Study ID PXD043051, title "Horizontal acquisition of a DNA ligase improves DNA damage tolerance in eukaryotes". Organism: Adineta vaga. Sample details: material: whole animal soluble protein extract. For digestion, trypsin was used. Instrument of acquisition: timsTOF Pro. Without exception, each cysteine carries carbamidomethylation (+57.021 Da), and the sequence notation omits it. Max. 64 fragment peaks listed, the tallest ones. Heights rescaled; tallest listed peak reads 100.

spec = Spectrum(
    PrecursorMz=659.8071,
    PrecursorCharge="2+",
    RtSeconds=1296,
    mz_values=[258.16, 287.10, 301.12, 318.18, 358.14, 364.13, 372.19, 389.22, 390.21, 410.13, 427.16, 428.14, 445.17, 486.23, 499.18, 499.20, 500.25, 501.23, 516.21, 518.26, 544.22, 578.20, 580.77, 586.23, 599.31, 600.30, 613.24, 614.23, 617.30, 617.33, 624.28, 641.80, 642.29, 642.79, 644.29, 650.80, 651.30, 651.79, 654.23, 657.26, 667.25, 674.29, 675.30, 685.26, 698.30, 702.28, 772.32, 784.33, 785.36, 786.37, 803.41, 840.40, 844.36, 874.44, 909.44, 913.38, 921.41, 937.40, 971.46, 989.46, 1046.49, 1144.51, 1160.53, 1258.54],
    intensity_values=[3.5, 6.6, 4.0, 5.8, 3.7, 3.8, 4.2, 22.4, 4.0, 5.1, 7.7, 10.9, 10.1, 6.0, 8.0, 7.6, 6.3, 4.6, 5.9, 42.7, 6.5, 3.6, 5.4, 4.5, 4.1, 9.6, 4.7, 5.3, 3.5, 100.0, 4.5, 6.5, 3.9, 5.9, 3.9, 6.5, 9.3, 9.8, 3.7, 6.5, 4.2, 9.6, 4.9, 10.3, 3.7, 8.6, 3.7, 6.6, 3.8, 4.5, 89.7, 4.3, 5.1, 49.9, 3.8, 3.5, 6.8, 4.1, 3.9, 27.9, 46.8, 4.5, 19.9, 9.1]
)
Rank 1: ASNGDAWVEANGK
Estimated probability: 0.99
Modified residues: none | Monoisotopic mass: 1317.5949 Da | Mass error: +3.6 ppm | Share of listed intensity explained: 79% | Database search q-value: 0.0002 | Stretches of unproven order: N11-K13
Interpreted peaks:
287.10  internal NGD
318.18  y3
358.14  internal NGDA
372.19  y4-NH3
389.22  y4
427.16  b5-H2O
428.14  b5-NH3
445.17  b5
486.23  y9-H2O^2
499.18  b6-NH3
500.25  y5-H2O
501.23  y5-NH3
516.21  b6
518.26  y5
580.77  y11^2
599.31  y6-H2O
600.30  y6-NH3
617.33  y6
624.28  y12^2
650.80  precursor-H2O^2
651.30  precursor-NH3^2
674.29  a7
685.26  b7-NH3
702.28  b7
784.33  b8-NH3
786.37  y7-NH3
803.41  y7
874.44  y8
913.38  b9-NH3
971.46  y9-H2O
989.46  y9
1046.49  y10
1160.53  y11